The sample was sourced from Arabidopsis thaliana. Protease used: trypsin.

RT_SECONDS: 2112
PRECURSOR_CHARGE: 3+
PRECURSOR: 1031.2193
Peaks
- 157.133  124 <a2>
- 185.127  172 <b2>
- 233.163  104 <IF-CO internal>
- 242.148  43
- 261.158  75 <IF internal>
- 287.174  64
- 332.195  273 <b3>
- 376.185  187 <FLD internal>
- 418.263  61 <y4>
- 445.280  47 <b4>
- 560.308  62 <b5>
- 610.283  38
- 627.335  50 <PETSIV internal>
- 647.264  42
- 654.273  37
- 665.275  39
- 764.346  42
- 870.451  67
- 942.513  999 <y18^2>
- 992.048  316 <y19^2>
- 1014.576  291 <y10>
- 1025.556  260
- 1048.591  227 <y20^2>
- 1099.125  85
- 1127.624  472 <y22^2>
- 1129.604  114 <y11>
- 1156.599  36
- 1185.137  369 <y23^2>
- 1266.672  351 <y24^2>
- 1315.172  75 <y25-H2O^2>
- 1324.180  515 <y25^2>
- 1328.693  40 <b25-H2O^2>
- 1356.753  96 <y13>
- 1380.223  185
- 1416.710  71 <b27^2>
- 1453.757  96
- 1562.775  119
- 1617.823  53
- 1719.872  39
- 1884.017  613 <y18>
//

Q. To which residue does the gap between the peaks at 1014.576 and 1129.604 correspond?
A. The residue matching the gap of 115.028 is aspartate (D), residue mass 115.027.

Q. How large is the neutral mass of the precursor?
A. Mass (neutral) 3090.636 Da, computed as (m/z − 1.00728) × 3.

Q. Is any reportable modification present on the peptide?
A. No, there is none to report.

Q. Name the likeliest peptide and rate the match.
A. AIFLDYDGTLVPETSIVKDPSAEVISALK, 99%

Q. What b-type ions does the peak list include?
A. b2, b3, b4, b5 and b27.

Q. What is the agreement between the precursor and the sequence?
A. The error is -0.5 ppm, given a calculated m/z of 1031.2198.